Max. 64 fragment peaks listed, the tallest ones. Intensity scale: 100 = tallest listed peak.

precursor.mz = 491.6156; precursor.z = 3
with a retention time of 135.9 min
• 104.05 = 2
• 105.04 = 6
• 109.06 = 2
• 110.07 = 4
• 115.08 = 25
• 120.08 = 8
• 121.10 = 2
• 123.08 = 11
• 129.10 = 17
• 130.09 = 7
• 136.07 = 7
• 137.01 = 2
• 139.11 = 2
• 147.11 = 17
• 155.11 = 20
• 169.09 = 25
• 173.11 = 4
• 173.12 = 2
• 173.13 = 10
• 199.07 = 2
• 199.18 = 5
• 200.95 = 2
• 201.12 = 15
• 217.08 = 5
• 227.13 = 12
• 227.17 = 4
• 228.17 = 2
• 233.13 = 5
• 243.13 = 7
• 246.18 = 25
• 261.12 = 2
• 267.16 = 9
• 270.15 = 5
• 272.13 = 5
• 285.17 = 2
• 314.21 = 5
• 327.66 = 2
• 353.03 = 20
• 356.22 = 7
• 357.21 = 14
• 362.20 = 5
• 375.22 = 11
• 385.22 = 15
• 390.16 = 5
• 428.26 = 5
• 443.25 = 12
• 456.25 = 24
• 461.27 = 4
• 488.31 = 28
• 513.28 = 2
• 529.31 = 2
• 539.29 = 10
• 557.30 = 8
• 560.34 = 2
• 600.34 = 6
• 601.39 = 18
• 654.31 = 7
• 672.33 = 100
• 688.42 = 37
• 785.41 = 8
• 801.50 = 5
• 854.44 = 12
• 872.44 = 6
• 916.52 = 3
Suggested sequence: RDLATDLSLIEVK (high)
Mass error: +0.2 ppm; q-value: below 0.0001
Identified fragments:
• 104.05 = 2 ?
• 105.04 = 6 ?
• 109.06 = 2 ?
• 110.07 = 4 ?
• 115.08 = 25 ?
• 120.08 = 8 ?
• 121.10 = 2 ?
• 123.08 = 11 ?
• 129.10 = 17 y1-18
• 130.09 = 7 y1-17
• 136.07 = 7 ?
• 137.01 = 2 ?
• 139.11 = 2 ?
• 147.11 = 17 y1
• 155.11 = 20 ?
• 169.09 = 25 ?
• 173.11 = 4 ?
• 173.12 = 2 ?
• 173.13 = 10 internal-LS-28
• 199.07 = 2 internal-TD-18
• 199.18 = 5 internal-LI-28
• 200.95 = 2 ?
• 201.12 = 15 internal-LS
• 217.08 = 5 internal-TD
• 227.13 = 12 ?
• 227.17 = 4 internal-LI
• 228.17 = 2 y2-18
• 233.13 = 5 ?
• 243.13 = 7 internal-IE
• 246.18 = 25 y2
• 261.12 = 2 ?
• 267.16 = 9 ?
• 270.15 = 5 b5-18^2
• 272.13 = 5 b2
• 285.17 = 2 ?
• 314.21 = 5 internal-LSL
• 327.66 = 2 b6-18^2
• 353.03 = 20 ?
• 356.22 = 7 internal-LIE
• 357.21 = 14 y3-18
• 362.20 = 5 ?
• 375.22 = 11 y3
• 385.22 = 15 b3
• 390.16 = 5 ?
• 428.26 = 5 a4
• 443.25 = 12 internal-SLIE
• 456.25 = 24 b4
• 461.27 = 4 ?
• 488.31 = 28 y4
• 513.28 = 2 ?
• 529.31 = 2 ?
• 539.29 = 10 b5-18
• 557.30 = 8 b5
• 560.34 = 2 ?
• 600.34 = 6 ?
• 601.39 = 18 y5
• 654.31 = 7 b6-18
• 672.33 = 100 b6
• 688.42 = 37 y6
• 785.41 = 8 b7
• 801.50 = 5 y7
• 854.44 = 12 b8-18
• 872.44 = 6 b8
• 916.52 = 3 ?

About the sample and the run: The study's record names Macaca mulatta and Rattus norvegicus. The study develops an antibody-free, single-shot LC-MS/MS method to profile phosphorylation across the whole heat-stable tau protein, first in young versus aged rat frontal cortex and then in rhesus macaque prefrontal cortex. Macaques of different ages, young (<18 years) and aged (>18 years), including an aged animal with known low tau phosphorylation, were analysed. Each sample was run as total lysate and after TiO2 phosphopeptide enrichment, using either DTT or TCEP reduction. Sample details: material: dorsolateral prefrontal cortex; time: 28.6 years of age; age group: aged; extract: heat-stable fraction, total lysate (unenriched). Proteins were subjected to digestion with trypsin. The instrument was Q Exactive.